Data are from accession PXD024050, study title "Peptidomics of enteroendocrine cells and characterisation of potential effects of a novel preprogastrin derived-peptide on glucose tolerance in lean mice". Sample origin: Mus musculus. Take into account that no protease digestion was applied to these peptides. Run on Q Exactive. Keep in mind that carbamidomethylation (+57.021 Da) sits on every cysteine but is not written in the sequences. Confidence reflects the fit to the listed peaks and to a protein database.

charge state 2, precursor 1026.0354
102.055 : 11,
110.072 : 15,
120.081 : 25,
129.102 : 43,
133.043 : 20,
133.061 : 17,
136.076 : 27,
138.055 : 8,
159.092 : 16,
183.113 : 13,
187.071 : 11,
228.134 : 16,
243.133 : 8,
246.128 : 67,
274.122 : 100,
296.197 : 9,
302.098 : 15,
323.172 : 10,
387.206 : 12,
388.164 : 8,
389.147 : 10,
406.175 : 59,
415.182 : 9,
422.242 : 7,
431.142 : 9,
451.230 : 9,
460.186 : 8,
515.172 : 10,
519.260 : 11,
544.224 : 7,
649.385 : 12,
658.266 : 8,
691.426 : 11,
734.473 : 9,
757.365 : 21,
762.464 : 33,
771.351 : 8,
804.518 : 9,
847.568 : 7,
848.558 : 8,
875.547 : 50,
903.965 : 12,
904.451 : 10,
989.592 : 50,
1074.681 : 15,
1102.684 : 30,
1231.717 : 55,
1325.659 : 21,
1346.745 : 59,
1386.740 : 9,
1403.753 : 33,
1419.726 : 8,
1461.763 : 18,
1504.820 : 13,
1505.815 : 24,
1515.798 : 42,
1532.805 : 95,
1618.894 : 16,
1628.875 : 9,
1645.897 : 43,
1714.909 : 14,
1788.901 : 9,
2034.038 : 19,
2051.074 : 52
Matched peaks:
274.122 → internal IC
1532.805 → b15
246.128 → internal IC-CO
406.175 → y3
1346.745 → b13
1231.717 → b12
2051.074 → parent
875.547 → b9
989.592 → b10
1645.897 → b16
762.464 → b8
1403.753 → b14
1102.684 → b11
133.043 → imm C(cam)
133.061 → y1
228.134 → y2-H2O
302.098 → internal EDG
1074.681 → a11
1504.820 → a15
387.206 → internal ICL
649.385 → b7
187.071 → internal GE
102.055 → imm E
519.260 → y4
389.147 → y3-NH3
323.172 → b4
1628.875 → b16-NH3
1386.740 → b14-NH3
1788.901 → b17-NH3
734.473 → a8
415.182 → internal LEDG
431.142 → internal EDGE
460.186 → internal GEIC
388.164 → y3-H2O
243.133 → internal LE
Candidate peptides: {"APGPRGLIINLEDGEICLN": "99%"}
PTMs: only the fixed ones; Molecular formula: C88H147N25O29S; Calculated mass: 2050.0517 Da; Bond coverage: 12 of 18; Source protein: Colipase (Clps, Q9CQC2); Observed mass: 2050.056 Da; Order not shown by the fragments: A1-P4, R5-L7, C17-L18